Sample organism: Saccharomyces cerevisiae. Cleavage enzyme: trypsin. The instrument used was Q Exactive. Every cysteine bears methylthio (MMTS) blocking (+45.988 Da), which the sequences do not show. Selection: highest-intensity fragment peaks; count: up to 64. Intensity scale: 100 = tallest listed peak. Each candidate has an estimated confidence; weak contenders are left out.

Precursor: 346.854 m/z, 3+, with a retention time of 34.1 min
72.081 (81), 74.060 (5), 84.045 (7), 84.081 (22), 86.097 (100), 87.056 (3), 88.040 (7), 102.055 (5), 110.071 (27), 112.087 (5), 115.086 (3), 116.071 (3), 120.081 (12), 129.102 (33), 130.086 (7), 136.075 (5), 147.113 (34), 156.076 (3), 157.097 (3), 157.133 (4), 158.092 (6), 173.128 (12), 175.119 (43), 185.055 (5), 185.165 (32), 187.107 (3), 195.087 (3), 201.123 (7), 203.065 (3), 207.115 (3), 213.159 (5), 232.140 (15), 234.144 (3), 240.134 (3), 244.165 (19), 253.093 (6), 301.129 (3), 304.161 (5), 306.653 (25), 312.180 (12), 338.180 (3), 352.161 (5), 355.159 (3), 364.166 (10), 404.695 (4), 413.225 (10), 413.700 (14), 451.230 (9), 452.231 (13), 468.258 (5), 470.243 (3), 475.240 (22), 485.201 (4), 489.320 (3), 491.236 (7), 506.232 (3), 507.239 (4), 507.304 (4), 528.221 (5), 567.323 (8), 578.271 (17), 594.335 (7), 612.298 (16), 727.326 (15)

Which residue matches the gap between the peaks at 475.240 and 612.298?
Gap of 137.058 observed, consistent with residue mass 137.059 for histidine (H).

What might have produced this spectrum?
VIVDHYHR - almost certain, 99%

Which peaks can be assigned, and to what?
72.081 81 immonium V
74.060 5 n/a
84.045 7 n/a
84.081 22 n/a
86.097 100 immonium L/I
87.056 3 n/a
88.040 7 immonium D
102.055 5 n/a
110.071 27 immonium H
112.087 5 immonium R-NH3
115.086 3 n/a
116.071 3 n/a
120.081 12 n/a
129.102 33 n/a
130.086 7 n/a
136.075 5 immonium Y
147.113 34 n/a
156.076 3 n/a
157.097 3 n/a
157.133 4 n/a
158.092 6 y1-NH3
173.128 12 n/a
175.119 43 y1
185.055 5 n/a
185.165 32 a2
187.107 3 n/a
195.087 3 n/a
201.123 7 n/a
203.065 3 n/a
207.115 3 n/a
213.159 5 b2
232.140 15 n/a
234.144 3 n/a
240.134 3 n/a
244.165 19 n/a
253.093 6 internal DH
301.129 3 internal HY
304.161 5 n/a
306.653 25 y4^2
312.180 12 y2
338.180 3 n/a
352.161 5 internal VDH
355.159 3 y5-H2O^2
364.166 10 y5^2
404.695 4 y6-H2O^2
413.225 10 n/a
413.700 14 y6^2
451.230 9 n/a
452.231 13 n/a
468.258 5 n/a
470.243 3 y7^2
475.240 22 y3
485.201 4 n/a
489.320 3 n/a
491.236 7 n/a
506.232 3 n/a
507.239 4 n/a
507.304 4 n/a
528.221 5 n/a
567.323 8 n/a
578.271 17 n/a
594.335 7 n/a
612.298 16 y4
727.326 15 y5

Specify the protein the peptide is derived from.
Cell division control protein 1 (CDC1, P40986), residues 117 to 124.

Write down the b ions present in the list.
b2.